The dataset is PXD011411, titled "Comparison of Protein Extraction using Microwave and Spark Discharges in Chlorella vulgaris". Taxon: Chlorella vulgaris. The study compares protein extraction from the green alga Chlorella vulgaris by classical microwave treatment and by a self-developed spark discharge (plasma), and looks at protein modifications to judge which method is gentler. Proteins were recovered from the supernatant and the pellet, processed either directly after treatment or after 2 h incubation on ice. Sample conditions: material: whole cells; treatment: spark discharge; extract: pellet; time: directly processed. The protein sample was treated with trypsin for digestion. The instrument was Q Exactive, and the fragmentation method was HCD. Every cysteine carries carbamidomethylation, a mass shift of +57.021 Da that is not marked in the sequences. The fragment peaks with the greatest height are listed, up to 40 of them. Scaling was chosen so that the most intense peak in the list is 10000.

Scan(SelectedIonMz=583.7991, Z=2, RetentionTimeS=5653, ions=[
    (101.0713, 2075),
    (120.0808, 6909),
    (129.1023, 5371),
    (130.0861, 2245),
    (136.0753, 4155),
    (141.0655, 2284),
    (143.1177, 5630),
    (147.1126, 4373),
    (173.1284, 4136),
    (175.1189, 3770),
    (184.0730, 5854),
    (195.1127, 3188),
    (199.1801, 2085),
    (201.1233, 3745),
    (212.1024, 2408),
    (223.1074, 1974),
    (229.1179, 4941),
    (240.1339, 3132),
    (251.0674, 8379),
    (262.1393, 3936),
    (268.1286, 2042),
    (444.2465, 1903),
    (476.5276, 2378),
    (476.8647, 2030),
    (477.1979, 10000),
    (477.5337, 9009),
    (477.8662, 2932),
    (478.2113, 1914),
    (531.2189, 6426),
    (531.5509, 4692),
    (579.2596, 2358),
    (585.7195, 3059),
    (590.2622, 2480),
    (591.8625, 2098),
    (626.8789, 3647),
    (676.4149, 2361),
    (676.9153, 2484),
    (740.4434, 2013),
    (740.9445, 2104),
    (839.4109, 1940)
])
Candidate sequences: {"IDVFLTTN[Deamidated]DK": "98%"}
Modifications: deamidation on N8 | Elemental formula: C52H83N11O19 | Calculated mass: 1165.5867 Da | Share of listed intensity explained: 25% | Cleavages seen: 6 of 9 | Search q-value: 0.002
Explained peaks: Imm-F at 120.0808; y1-H2O at 129.1023; y1-NH3 at 130.0861; y1 at 147.1126; a2 at 201.1233; b2 at 229.1179; y2 at 262.1393; y4 at 478.2113; y5 at 579.2596; y7 at 839.4109